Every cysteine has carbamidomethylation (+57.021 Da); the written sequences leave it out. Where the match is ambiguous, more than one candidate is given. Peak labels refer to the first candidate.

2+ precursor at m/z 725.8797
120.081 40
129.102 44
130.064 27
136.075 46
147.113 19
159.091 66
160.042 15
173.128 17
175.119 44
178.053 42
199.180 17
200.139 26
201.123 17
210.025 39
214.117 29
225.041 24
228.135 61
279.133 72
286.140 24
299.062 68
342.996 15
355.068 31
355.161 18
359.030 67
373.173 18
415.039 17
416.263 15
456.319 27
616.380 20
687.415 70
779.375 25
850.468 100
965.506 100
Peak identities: 136.08 = imm(Y); 175.12 = y1+; 286.14 = b3+; 355.16 = b4-H2O+; 373.17 = b4+; 416.26 = y3+; 616.38 = y5+; 687.42 = y6+; 965.51 = y8+
Candidates, best first:
1. IGDSLDYASLIQR (confidence 99%)
Mods: none
Error: -1.0 ppm
Bonds covered: 7 of 12
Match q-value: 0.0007
Residues the ladder does not order: I1-D3, D6-Y7, S9-L10, I11-Q12

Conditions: Protease for the digest: trypsin. The instrument in this experiment was Orbitrap Fusion. The peak lists were processed by MaxQuant, which moves fragments of known charge to their 1+ m/z.